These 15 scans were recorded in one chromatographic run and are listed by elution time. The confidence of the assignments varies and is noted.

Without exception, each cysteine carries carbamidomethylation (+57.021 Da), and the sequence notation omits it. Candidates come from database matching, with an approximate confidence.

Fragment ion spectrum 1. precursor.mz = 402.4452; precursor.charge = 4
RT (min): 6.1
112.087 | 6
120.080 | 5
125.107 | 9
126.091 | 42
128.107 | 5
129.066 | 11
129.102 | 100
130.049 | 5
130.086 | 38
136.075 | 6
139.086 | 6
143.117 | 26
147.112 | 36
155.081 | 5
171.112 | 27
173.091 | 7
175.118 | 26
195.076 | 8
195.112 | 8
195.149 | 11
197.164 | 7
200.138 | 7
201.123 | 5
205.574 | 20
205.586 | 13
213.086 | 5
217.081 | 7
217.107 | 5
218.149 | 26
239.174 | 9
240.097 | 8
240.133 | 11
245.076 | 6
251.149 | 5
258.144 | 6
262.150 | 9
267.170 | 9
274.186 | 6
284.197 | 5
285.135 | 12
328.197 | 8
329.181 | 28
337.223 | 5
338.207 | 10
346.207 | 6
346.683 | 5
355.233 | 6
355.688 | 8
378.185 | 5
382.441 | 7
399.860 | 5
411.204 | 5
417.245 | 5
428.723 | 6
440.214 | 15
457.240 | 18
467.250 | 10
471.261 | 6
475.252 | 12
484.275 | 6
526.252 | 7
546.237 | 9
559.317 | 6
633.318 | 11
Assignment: (ac)-KLAEKDEEM(ox)EQAK
How sure: high, 90%
Fragment annotation: y1-H2O = 129.102 | y1-NH3 = 130.086 | a1 = 143.117 | y1 = 147.112 | b1 = 171.112 | y2-H2O = 200.138 | y2-NH3 = 201.123 | y2 = 218.149 | b2-NH3 = 267.170 | b2 = 284.197 | y3-H2O = 328.197 | y3-NH3 = 329.181 | b3-H2O = 337.223 | b3-NH3 = 338.207 | y3 = 346.207 | b3 = 355.233 | b6-NH3++ = 355.688 | b7++ = 428.723 | y4-H2O = 457.240 | b4-NH3 = 467.250 | y4 = 475.252 | b4 = 484.275

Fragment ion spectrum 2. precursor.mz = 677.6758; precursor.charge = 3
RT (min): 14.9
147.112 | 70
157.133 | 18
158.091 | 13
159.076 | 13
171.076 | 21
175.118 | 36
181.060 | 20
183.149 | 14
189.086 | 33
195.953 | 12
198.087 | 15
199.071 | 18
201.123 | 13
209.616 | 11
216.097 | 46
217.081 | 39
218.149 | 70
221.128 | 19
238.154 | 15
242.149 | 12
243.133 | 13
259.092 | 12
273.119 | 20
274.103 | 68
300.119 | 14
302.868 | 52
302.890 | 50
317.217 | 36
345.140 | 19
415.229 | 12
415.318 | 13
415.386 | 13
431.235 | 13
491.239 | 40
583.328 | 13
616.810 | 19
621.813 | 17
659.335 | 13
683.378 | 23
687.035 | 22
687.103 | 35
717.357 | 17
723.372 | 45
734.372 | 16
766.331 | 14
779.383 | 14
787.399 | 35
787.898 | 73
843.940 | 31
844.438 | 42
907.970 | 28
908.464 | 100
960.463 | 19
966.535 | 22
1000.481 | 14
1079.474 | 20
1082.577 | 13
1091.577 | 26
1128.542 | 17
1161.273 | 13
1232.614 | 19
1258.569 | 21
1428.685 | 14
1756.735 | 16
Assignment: SQGAIQ(deam)GRPPYAASAEEVAK
How sure: very low, 35%
Also possible: SQ(deam)GAIQGRPPYAASAEEVAK [very low, 25%]
Fragment annotation (top candidate): y1 = 147.112 | b2-H2O = 198.087 | b2-NH3 = 199.071 | y2-NH3 = 201.123 | b2 = 216.097 | y2 = 218.149 | int. GAI = 242.149 | b3 = 273.119 | y3 = 317.217 | y12++ = 616.810 | y14++ = 723.372 | y15-NH3++ = 779.383 | y15++ = 787.898 | y16++ = 844.438 | y18++ = 908.464 | y12 = 1232.614

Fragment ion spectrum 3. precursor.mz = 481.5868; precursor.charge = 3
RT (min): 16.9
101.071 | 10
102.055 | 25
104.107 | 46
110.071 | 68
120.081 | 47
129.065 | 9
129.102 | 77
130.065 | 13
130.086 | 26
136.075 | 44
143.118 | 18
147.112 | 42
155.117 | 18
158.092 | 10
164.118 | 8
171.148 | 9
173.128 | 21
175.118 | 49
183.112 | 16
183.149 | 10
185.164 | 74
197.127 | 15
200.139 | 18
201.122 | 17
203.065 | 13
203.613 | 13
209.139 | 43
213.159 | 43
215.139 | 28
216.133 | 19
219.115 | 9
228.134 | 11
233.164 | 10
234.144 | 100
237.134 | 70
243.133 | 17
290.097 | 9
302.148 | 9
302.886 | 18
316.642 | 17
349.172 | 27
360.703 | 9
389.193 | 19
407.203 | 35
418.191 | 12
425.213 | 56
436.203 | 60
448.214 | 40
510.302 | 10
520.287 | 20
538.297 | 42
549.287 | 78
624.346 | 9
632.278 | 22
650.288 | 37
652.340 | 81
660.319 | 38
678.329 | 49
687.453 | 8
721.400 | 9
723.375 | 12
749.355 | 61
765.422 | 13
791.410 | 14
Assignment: HVSTLNIQ(deam)LSDSK
How sure: very high, 99%
Fragment annotation: H immonium = 110.071 | y1-H2O = 129.102 | y1-NH3 = 130.086 | y1 = 147.112 | int. LS-CO = 173.128 | int. LS-H2O = 183.112 | int. TL-H2O = 197.127 | int. LN-CO = 200.139 | int. LS = 201.122 | int. SD = 203.065 | a2 = 209.139 | int. TL = 215.139 | y2-H2O = 216.133 | int. LN = 228.134 | y2 = 234.144 | b2 = 237.134 | int. IQ(deam) = 243.133 | int. SDS = 290.097 | y3 = 349.172 | b4-H2O = 407.203 | y4-H2O = 418.191 | b4 = 425.213 | y4 = 436.203 | a5 = 510.302 | b5-H2O = 520.287 | b5 = 538.297 | y5 = 549.287 | a6 = 624.346 | b6 = 652.340 | y6-H2O = 660.319 | y6 = 678.329 | b7 = 765.422 | y7 = 791.410

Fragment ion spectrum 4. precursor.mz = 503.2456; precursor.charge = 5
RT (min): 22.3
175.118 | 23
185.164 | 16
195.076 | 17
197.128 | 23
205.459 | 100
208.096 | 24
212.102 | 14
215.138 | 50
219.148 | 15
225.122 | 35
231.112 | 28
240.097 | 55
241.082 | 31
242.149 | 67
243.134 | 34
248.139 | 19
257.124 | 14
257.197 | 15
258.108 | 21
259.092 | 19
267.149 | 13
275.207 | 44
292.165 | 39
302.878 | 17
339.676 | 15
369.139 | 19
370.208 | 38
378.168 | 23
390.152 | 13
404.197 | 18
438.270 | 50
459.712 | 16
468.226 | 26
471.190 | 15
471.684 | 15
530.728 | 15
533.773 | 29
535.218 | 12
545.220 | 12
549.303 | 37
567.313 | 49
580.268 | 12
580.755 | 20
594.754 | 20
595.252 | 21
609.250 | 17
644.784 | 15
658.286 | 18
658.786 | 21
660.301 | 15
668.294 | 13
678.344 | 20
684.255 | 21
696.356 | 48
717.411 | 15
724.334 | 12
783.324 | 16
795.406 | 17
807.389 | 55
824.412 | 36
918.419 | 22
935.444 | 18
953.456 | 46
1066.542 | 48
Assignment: LQQFFN(deam)HHM(ox)FVLEQEEYKK
How sure: moderate, 70%
Also possible: LQQFFNHHM(ox)FVLEQEEYKK isolated at M+1 [very low, 20%]
Fragment annotation (top candidate): int. LE-CO = 215.138 | b2-NH3 = 225.122 | int. EQ-H2O = 240.097 | int. EE-H2O = 241.082 | b2 = 242.149 | int. LE = 243.134 | int. QQ = 257.124 | y2-H2O = 257.197 | int. EQ = 258.108 | int. EE = 259.092 | y2 = 275.207 | int. YK = 292.165 | y5-H2O++ = 339.676 | b3 = 370.208 | int. N(deam)HH = 390.152 | y6-NH3++ = 404.197 | y3 = 438.270 | y7-H2O++ = 468.226 | y8++ = 533.773 | y4-H2O = 549.303 | y4 = 567.313 | y5-H2O = 678.344 | y5 = 696.356 | y6-NH3 = 807.389 | y6 = 824.412 | y7-H2O = 935.444 | y7 = 953.456 | y8 = 1066.542

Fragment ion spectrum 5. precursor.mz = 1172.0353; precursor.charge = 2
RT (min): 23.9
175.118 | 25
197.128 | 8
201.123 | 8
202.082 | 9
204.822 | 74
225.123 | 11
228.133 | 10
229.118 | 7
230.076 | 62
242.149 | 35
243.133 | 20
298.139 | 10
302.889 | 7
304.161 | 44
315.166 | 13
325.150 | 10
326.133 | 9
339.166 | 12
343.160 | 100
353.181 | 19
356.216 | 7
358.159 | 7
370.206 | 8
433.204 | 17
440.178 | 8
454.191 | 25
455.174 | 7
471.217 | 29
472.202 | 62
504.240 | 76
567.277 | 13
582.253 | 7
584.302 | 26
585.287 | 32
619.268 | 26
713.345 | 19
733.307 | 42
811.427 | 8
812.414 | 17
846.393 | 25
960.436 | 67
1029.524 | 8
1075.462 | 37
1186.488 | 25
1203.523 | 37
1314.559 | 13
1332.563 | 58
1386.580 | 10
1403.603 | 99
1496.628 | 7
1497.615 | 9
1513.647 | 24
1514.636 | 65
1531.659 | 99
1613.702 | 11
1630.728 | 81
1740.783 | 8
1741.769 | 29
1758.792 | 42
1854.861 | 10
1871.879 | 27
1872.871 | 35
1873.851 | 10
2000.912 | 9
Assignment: NDLQ(deam)LQVQAEQDNLNDAEER
How sure: very high, 98%
Fragment annotation: y1 = 175.118 | int. DL-CO = 201.123 | a2 = 202.082 | int. QV = 228.133 | int. DL = 229.118 | b2 = 230.076 | int. LQ = 242.149 | int. LQ(deam) = 243.133 | y2 = 304.161 | a3 = 315.166 | b3-H2O = 325.150 | b3-NH3 = 326.133 | b3 = 343.160 | int. LQ(deam)L = 356.216 | int. DLQ(deam) = 358.159 | y3 = 433.204 | b4-H2O = 454.191 | b4-NH3 = 455.174 | int. QDNL = 471.217 | b4 = 472.202 | y4 = 504.240 | b5-H2O = 567.277 | b5 = 585.287 | y5 = 619.268 | b6 = 713.345 | y6 = 733.307 | b7 = 812.414 | y7 = 846.393 | y8 = 960.436 | y9 = 1075.462 | y10-NH3 = 1186.488 | y10 = 1203.523 | y11-H2O = 1314.559 | y11 = 1332.563 | y12-NH3 = 1386.580 | y12 = 1403.603 | y13-H2O = 1513.647 | y13-NH3 = 1514.636 | y13 = 1531.659 | y14-NH3 = 1613.702 | y14 = 1630.728 | y15-H2O = 1740.783 | y15-NH3 = 1741.769 | y15 = 1758.792 | y16 = 1871.879 | y16 isotope = 1872.871 | y17 = 2000.912

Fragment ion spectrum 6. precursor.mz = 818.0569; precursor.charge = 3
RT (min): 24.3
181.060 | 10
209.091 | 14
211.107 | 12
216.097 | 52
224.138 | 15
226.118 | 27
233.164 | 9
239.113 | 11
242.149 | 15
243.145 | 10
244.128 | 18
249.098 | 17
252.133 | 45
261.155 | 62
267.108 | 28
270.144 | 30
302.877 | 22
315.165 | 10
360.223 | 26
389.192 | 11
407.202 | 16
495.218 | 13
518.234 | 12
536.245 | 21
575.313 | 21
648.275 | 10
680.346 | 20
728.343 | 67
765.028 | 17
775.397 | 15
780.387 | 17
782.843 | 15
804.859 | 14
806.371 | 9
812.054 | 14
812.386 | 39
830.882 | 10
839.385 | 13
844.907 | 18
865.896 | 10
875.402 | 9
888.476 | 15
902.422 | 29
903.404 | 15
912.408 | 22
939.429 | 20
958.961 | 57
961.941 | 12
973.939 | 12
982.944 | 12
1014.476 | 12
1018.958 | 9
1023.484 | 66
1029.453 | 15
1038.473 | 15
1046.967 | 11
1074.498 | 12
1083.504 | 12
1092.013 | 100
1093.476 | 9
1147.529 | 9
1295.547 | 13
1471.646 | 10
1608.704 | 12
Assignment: (ac)-VQHELDEAEERADIAESQVNK
How sure: moderate, 70%
Fragment annotation: int. SQ = 216.097 | int. HE-CO = 239.113 | a2 = 242.149 | y2-H2O = 243.145 | y2-NH3 = 244.128 | int. HE-H2O = 249.098 | b2-H2O = 252.133 | y2 = 261.155 | int. HE = 267.108 | b2 = 270.144 | int. SQV = 315.165 | y3 = 360.223 | b3-H2O = 389.192 | b3 = 407.202 | int. HELD = 495.218 | b4-H2O = 518.234 | b4 = 536.245 | y5 = 575.313 | y12++ = 680.346 | y19+++ = 728.343 | y7 = 775.397 | y14++ = 780.387 | b13++ = 782.843 | prec-H2O+++ = 812.054 | prec-NH3+++ = 812.386 | b14-NH3++ = 830.882 | b14++ = 839.385 | y15++ = 844.907 | b15-H2O++ = 865.896 | y8 = 888.476 | y16++ = 902.422 | b16++ = 939.429 | y17++ = 958.961 | b17-H2O++ = 973.939 | b17++ = 982.944 | y18-H2O++ = 1014.476 | y18++ = 1023.484 | b18++ = 1046.967 | y19-NH3++ = 1083.504 | y19++ = 1092.013 | b9 = 1093.476 | y20-NH3++ = 1147.529

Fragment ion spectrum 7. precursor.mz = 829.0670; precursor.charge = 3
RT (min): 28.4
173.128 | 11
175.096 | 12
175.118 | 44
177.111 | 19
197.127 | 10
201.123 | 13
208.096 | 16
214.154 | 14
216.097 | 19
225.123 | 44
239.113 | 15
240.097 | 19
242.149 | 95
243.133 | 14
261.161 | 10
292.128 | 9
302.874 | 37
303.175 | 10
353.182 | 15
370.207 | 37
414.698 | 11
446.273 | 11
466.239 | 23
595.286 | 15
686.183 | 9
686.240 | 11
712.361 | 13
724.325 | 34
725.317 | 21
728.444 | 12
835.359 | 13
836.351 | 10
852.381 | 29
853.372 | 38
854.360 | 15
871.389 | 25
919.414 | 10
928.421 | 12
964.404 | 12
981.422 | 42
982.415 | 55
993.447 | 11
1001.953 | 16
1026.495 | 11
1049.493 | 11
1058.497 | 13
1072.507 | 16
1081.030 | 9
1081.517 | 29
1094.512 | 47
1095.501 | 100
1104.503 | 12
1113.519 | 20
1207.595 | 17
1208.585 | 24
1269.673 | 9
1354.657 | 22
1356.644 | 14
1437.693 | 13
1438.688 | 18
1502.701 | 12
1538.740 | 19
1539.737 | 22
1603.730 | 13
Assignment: LQQLFNH(ox)TM(ox)FVLEQEEYQR
How sure: low, 50%
Fragment annotation: y1 = 175.118 | a2 = 214.154 | b2-NH3 = 225.123 | b2 = 242.149 | int. LE = 243.133 | int. LF = 261.161 | int. YQ = 292.128 | y2 = 303.175 | b3-NH3 = 353.182 | b3 = 370.207 | y3 = 466.239 | y4 = 595.286 | y5 = 724.325 | y6-NH3 = 835.359 | y6 = 852.381 | y13++ = 871.389 | y14-H2O++ = 919.414 | y14++ = 928.421 | y7-NH3 = 964.404 | y7 = 981.422 | y15-NH3++ = 993.447 | y15++ = 1001.953 | y16-CH4SO++ = 1026.495 | y16-H2O++ = 1049.493 | y16++ = 1058.497 | y8 = 1094.512 | y17-H2O++ = 1113.519

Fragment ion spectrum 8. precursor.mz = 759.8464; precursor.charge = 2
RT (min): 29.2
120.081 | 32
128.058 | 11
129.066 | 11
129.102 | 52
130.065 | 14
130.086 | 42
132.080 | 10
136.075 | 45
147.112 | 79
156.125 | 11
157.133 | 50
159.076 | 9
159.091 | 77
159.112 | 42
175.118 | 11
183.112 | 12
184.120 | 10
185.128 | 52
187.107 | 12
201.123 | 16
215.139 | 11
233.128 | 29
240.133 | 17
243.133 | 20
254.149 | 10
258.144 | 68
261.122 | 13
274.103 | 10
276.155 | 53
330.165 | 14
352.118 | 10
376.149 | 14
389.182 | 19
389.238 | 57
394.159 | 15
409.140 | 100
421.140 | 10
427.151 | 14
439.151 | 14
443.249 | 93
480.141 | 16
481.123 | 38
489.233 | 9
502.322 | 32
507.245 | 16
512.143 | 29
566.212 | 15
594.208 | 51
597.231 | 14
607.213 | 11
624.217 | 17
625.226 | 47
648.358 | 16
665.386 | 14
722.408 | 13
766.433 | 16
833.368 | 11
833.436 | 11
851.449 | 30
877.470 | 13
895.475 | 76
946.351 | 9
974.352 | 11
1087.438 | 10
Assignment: LASADIETYLLEK plus an iron(III) ion in place of three protons (+52.911 Da), site not determined
How sure: high, 90%
Fragment annotation: y1-H2O = 129.102 | y1-NH3 = 130.086 | Y immonium = 136.075 | y1 = 147.112 | a2 = 157.133 | b2 = 185.128 | b3-H2O = 254.149 | y2-H2O = 258.144 | y2 = 276.155 | int. ETY-H2O = 376.149 | y3 = 389.238 | int. ETY = 394.159 | y4 = 502.322 | int. IETY = 507.245 | b6 = 624.217 | y5-NH3 = 648.358 | y5 = 665.386 | y6 = 766.433 | y7-H2O = 877.470 | y7 = 895.475

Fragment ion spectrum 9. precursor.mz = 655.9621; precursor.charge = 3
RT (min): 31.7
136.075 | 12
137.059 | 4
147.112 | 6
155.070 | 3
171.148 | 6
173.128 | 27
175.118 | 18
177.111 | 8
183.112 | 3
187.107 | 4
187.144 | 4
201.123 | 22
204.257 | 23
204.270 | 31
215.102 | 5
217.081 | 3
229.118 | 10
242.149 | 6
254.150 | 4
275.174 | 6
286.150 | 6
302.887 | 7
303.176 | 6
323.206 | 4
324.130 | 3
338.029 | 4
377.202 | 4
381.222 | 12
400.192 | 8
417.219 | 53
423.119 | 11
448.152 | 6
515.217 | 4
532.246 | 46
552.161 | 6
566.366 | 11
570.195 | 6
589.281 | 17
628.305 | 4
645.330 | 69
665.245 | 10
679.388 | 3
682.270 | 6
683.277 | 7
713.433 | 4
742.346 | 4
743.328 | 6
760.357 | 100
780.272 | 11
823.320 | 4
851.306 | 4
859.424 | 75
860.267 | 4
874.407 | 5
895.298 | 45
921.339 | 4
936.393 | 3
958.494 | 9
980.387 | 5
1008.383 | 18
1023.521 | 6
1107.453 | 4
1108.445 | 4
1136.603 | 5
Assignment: LQQELDDLVVDLDNQR with an iron(III) ion in place of three protons (+52.911 Da); the site is not settled
How sure: high, 90%
Fragment annotation: y1 = 175.118 | int. VD-CO = 187.107 | int. LD-CO = 201.123 | int. VD = 215.102 | int. LD = 229.118 | b2 = 242.149 | y2-NH3 = 286.150 | y2 = 303.176 | y3-NH3 = 400.192 | y3 = 417.219 | y4-NH3 = 515.217 | y4 = 532.246 | b4 = 552.161 | y5-NH3 = 628.305 | y5 = 645.330 | b5 = 665.245 | y6-H2O = 742.346 | y6-NH3 = 743.328 | y6 = 760.357 | b6 = 780.272 | y7 = 859.424 | b7 = 895.298 | y8 = 958.494 | a8 = 980.387 | b8 = 1008.383 | b9 = 1107.453

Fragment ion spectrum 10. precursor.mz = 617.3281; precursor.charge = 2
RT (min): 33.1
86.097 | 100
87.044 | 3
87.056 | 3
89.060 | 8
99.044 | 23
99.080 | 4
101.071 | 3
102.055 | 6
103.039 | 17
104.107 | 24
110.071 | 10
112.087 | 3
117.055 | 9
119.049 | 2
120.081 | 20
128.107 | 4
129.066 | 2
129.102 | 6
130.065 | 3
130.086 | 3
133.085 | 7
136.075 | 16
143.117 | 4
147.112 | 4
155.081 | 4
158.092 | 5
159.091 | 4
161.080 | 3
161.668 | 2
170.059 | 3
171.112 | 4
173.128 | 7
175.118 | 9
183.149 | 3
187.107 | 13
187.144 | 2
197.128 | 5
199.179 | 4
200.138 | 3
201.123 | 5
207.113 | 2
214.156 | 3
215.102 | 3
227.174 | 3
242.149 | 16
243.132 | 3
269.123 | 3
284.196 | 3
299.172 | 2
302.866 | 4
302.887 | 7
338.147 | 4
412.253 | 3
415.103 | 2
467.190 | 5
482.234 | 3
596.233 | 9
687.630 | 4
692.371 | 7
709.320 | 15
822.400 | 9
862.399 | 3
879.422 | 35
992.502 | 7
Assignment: AGLLGLLEEM(diox)R
How sure: high, 90%
Fragment annotation: L/I immonium = 86.097 | a2 = 101.071 | E immonium = 102.055 | R-NH3 immonium = 112.087 | b2 = 129.066 | int. GL-CO = 143.117 | y1-NH3 = 158.092 | int. GL = 171.112 | y1 = 175.118 | int. LL-CO = 199.179 | a3 = 214.156 | int. LL = 227.174 | b3 = 242.149 | int. LE = 243.132 | int. GLL = 284.196 | y2 = 338.147 | b5 = 412.253 | y3 = 467.190 | y4 = 596.233 | y5 = 709.320 | y6 = 822.400 | y7-NH3 = 862.399 | y7 = 879.422 | y8 = 992.502

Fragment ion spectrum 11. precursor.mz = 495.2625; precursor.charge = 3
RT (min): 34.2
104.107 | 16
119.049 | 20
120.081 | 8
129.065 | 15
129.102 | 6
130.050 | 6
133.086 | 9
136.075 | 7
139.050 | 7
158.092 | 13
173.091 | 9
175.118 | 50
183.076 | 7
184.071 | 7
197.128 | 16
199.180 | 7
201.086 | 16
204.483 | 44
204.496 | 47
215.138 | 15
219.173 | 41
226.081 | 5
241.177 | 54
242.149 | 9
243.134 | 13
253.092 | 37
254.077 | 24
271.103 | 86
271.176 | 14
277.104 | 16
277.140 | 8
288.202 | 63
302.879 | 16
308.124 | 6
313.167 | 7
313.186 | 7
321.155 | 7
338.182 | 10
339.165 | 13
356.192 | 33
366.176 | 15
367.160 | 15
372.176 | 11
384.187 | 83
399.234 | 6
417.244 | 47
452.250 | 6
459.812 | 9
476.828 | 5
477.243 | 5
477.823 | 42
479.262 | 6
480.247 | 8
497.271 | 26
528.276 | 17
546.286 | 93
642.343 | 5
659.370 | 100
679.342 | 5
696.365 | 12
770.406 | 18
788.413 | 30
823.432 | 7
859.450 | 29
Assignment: (ac)-NNLLQAELEELR
How sure: low, 55%
Fragment annotation: a1 = 129.065 | y1-NH3 = 158.092 | int. AE-CO = 173.091 | y1 = 175.118 | int. AE-H2O = 183.076 | int. AE = 201.086 | int. EL-CO = 215.138 | int. LQ = 242.149 | int. EL = 243.134 | b2-H2O = 253.092 | b2-NH3 = 254.077 | b2 = 271.103 | y2-NH3 = 271.176 | y2 = 288.202 | int. LQA = 313.186 | a3 = 356.192 | b3-H2O = 366.176 | b3-NH3 = 367.160 | int. ELE = 372.176 | b3 = 384.187 | y3-H2O = 399.234 | y3 = 417.244 | b4-H2O = 479.262 | b4-NH3 = 480.247 | b4 = 497.271 | y4-H2O = 528.276 | y4 = 546.286 | y5-NH3 = 642.343 | y5 = 659.370 | b6-NH3 = 679.342 | b6 = 696.365 | y6-H2O = 770.406 | y6 = 788.413 | y7 = 859.450

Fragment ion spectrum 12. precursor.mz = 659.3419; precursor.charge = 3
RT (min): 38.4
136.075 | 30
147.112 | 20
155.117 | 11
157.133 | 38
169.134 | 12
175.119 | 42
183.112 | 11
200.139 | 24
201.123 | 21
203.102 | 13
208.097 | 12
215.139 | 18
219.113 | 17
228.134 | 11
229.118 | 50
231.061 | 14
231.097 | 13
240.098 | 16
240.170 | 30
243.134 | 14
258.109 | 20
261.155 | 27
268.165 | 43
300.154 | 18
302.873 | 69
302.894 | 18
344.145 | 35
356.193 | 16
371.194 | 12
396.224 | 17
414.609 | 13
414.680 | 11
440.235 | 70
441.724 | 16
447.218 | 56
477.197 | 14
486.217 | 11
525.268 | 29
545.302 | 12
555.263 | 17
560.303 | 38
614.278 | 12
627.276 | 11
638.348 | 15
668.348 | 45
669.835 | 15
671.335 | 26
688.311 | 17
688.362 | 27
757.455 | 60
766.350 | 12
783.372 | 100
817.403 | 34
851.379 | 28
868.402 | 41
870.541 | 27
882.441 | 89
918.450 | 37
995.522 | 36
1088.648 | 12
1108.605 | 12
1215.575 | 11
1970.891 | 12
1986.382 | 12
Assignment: (+26)-LQQELDDLLVDLDHQR
How sure: high, 90%
Fragment annotation: y1 = 175.119 | a2 = 240.170 | b2 = 268.165 | int. LDD = 344.145 | int. QEL = 371.194 | b3 = 396.224 | y3 = 440.235 | y7++ = 441.724 | int. QELD = 486.217 | b4 = 525.268 | y4 = 555.263 | b5 = 638.348 | y5 = 668.348 | y11++ = 669.835 | y6-NH3 = 766.350 | y6 = 783.372 | b7-NH3 = 851.379 | b7 = 868.402 | y7 = 882.441 | y8 = 995.522 | y9 = 1108.605

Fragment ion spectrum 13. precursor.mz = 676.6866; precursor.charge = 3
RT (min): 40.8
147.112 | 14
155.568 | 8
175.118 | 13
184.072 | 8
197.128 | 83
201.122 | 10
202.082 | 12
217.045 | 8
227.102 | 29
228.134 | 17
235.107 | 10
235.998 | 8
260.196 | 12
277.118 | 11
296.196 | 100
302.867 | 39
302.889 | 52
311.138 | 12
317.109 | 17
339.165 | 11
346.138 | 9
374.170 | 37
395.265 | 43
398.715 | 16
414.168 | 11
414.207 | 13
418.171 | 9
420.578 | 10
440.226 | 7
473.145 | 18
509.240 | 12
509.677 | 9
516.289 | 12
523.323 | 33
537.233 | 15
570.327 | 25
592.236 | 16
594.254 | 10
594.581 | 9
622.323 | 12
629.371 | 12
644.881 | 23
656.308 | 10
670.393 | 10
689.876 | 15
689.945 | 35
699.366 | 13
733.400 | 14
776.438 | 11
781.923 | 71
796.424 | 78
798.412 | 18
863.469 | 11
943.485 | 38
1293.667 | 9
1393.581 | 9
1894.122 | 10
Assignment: (+26)-IGVVQFSNDVFPEFYLK
How sure: high, 90%
Fragment annotation: y1 = 147.112 | b2 = 197.128 | y2 = 260.196 | b3 = 296.196 | int. SND = 317.109 | int. FPE = 374.170 | b4 = 395.265 | y6++ = 398.715 | b5 = 523.323 | int. PEFY = 537.233 | y4 = 570.327 | b6 = 670.393 | y5 = 699.366 | y6 = 796.424 | y7 = 943.485

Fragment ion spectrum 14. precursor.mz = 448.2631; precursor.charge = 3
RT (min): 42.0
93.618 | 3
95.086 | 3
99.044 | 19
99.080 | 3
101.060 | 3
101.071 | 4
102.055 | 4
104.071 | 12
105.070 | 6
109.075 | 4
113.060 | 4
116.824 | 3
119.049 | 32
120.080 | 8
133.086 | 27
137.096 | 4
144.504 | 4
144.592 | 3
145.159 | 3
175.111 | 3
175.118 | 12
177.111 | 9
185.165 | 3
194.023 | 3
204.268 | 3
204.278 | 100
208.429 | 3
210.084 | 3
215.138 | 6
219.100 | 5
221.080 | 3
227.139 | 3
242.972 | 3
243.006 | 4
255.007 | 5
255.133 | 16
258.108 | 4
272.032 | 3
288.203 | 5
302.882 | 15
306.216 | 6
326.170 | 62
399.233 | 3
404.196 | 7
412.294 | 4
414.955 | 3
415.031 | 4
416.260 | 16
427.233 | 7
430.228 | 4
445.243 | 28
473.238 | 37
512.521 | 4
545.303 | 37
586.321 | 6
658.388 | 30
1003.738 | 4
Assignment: (+26)-LDAFLVLEQLR
How sure: high, 90%
Fragment annotation: Q immonium = 101.071 | E immonium = 102.055 | F immonium = 120.080 | y1 = 175.118 | a2 = 227.139 | b2 = 255.133 | y2 = 288.203 | b3 = 326.170 | y3-NH3 = 399.233 | y3 = 416.260 | a4 = 445.243 | b4 = 473.238 | y4 = 545.303 | b5 = 586.321 | y5 = 658.388

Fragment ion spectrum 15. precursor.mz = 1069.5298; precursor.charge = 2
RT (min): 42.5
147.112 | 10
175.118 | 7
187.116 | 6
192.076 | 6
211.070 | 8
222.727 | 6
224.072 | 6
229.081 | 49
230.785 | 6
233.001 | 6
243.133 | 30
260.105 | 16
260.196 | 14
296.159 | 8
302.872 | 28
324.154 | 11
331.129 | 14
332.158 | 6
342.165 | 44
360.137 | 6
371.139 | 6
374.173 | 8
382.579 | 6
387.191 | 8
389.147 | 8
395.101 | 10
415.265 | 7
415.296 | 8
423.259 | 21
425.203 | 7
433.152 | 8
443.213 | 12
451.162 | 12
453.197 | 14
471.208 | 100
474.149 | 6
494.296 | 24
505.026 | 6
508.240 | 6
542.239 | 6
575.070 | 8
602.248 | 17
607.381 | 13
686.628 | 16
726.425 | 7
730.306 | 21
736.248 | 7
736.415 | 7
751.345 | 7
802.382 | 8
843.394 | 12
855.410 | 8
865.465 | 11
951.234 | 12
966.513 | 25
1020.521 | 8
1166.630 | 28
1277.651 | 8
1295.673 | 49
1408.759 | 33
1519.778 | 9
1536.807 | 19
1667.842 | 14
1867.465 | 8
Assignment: (ac)-ADLEMQIESLTEELAYLK
How sure: high, 85%
Fragment annotation: y1 = 147.112 | b2-H2O = 211.070 | b2 = 229.081 | int. LE = 243.133 | int. MQ = 260.105 | y2 = 260.196 | b3-H2O = 324.154 | b3 = 342.165 | int. TEE = 360.137 | int. EMQ-H2O = 371.139 | int. LEM = 374.173 | int. EMQ = 389.147 | y3 = 423.259 | a4 = 443.213 | b4-H2O = 453.197 | b4 = 471.208 | y4 = 494.296 | b5 = 602.248 | y5 = 607.381 | b6 = 730.306 | b7 = 843.394 | y7 = 865.465 | y8 = 966.513 | y10 = 1166.630 | y11-H2O = 1277.651 | y11 = 1295.673 | y12 = 1408.759 | y13-NH3 = 1519.778 | y13 = 1536.807 | y14 = 1667.842

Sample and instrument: Source organism: Mus musculus. Conditions of this sample: treatment: anti-MCCA antibody pull-down. The digestion used trypsin. Acquisition details: instrument Q Exactive, fragmentation HCD.